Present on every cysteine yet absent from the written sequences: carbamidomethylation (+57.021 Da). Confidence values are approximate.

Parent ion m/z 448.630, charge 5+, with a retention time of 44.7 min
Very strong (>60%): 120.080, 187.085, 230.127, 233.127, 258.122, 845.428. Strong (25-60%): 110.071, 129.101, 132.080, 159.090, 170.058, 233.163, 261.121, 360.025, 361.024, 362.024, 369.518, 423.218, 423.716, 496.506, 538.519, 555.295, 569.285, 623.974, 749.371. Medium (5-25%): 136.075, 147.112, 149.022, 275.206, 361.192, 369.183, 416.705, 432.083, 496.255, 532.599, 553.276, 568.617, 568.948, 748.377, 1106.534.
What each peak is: 147.112 y1 +K, 275.206 y2 +K, 748.377 y6, 845.428 y7 +P, 423.218 y7 2+, 553.276 y9 2+ +PY, 369.183 y9 3+, 258.122 b2 +AW, 129.101 y1-H2O, 230.127 a2, 110.071 immonium H, 120.080 immonium F, 136.075 immonium Y, 159.090 immonium W, 423.716 y7 2+ isotope
Leading candidate: AWLFQHLTHPYPSEEQKK
Probability correct: 90%
Elemental formula: C105H151N27O28
Theoretical neutral mass: 2238.1222 Da
Bonds covered: 6 of 17
Residues whose order the peaks leave open: A1-W2, L3-H9, P10-Y11, S13-Q16

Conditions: Species: Homo sapiens. Peptides were produced with trypsin as the protease. Fragmented using HCD.